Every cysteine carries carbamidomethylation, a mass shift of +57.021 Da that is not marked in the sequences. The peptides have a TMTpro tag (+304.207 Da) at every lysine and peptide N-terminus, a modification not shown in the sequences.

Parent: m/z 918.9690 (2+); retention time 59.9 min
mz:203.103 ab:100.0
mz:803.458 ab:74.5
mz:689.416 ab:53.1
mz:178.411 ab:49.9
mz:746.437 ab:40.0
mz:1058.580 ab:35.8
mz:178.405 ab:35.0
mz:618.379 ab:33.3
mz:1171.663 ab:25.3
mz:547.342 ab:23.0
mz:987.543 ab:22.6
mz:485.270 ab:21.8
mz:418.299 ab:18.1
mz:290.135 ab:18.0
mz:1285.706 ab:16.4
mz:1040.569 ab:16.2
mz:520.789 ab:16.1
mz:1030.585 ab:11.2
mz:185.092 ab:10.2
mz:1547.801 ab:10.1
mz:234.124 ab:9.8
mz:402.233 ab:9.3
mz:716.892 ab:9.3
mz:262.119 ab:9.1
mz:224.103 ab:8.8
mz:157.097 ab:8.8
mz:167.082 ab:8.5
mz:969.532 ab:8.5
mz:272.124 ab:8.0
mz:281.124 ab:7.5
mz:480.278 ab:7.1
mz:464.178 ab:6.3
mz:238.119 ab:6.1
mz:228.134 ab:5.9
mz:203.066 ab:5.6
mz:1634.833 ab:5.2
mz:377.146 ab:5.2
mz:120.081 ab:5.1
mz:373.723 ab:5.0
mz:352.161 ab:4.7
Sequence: LEAAGGPSALNFDSPS (99%)
PTMs: only the fixed ones; Elemental formula: C74[13C]7H126N18[15N]2O28; Explained intensity: 74%; Backbone bonds with an ion: 12 of 15; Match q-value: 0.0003; Protein: Ribosomal oxygenase 2 (RIOX2, Q8IUF8); Protein's organism: Homo sapiens; Measured neutral mass: 1835.923 Da; Peptide ends: one end was not made by the enzyme; Residues whose order the peaks leave open: P7-S8, F12-D13, P15-S16
Fragment ions: 120.081 Imm-F, 185.092 y2-H2O, 203.066 int DS, 203.103 y2, 228.134 int LN, 234.124 int NF-CO, 262.119 int NF, 272.124 y3-H2O, 290.135 y3, 377.146 int NFD, 418.299 b1, 464.178 int NFDS, 547.342 b2, 618.379 b3, 689.416 b4, 746.437 b5, 803.458 b6, 969.532 b8-H2O, 987.543 b8, 1030.585 a9, 1040.569 b9-H2O, 1058.580 b9, 1171.663 b10, 1285.706 b11, 1547.801 b13, 1634.833 b14

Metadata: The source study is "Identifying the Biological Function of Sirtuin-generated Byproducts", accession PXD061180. The sample under study is from Homo sapiens. Conditions of this sample: strain: HCT116; material: cell lysate; extract: soluble fraction after 48-58 °C heat gradient; multiplexed treatments: water control, O-acetyl-ADP-ribose, ADP-ribose, nicotinamide, NAD, AMP (1 mM each). The enzyme used for digestion was trypsin. MS instrument: Orbitrap Fusion Lumos | fragmentation: HCD.